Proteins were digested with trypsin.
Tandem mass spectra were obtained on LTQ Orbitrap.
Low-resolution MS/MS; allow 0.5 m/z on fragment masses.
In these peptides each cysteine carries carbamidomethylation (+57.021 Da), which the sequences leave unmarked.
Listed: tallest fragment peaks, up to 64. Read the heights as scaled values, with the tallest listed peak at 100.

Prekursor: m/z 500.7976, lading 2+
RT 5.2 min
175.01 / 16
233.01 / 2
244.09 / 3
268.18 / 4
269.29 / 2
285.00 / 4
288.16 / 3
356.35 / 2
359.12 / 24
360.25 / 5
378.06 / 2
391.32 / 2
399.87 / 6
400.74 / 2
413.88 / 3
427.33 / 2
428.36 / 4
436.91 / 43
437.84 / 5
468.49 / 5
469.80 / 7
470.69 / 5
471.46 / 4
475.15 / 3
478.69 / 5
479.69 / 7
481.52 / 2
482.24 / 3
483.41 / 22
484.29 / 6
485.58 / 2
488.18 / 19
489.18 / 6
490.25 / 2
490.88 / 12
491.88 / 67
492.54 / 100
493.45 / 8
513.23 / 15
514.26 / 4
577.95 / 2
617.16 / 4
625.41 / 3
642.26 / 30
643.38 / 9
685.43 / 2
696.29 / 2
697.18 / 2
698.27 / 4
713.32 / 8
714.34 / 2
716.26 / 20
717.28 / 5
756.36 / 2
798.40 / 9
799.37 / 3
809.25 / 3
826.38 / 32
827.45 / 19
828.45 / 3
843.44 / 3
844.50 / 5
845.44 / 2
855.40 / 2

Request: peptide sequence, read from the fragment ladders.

From precursor m/z 500.7976 and charge 2+, the neutral mass comes to 999.581 Da.

From a start of water plus a proton (19.018), the y ions read from the C-terminal end:
y1 175.01: +155.99 = R
y2 288.16: +113.15 = L/I
y3 359.12: +70.96 = A
y4 488.18: +129.06 = E
y5 617.16: +128.98 = E
y6 716.26: +99.10 = V
Between the last y ion and the whole peptide (MH+): 284.33 = a gap, perhaps F + H, or H + M(+15.99), or K/Q + R

b series (read from the N-terminus; start 1.007, a proton):
b? 513.23: +512.22 = an unresolved gap
b? 642.26: +129.03 = E
b? 713.32: +71.06 = A
b? 826.38: +113.06 = L/I
Step from the last b ion to MH+ less water: 156.20 = R

What the steps support is <gap 284.33>VEEALR; they leave the rest open. I and L are not distinguished.

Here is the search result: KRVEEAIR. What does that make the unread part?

284.33: KR, 284.196 by calculation
The whole peptide comes to 999.583 Da, against 999.581 measured.

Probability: 0.99
Assigned peaks: y1 (175.01); y2 (288.16); y3 (359.12); y4 (488.18); y5 (617.16); y6 (716.26); y7²⁺ (436.91); b4 (513.23); b5 (642.26); b6 (713.32); b7 (826.38); y6-H2O (698.27); b2-NH3 (268.18); b6-NH3 (696.29); a7 (798.40); prec-H2O²⁺ (491.88); prec-NH3²⁺ (492.54); y3 isotope (360.25); y4 isotope (489.18); b4 isotope (514.26); b5 isotope (643.38); b6 isotope (714.34); y6 isotope (717.28); b7 isotope (827.45)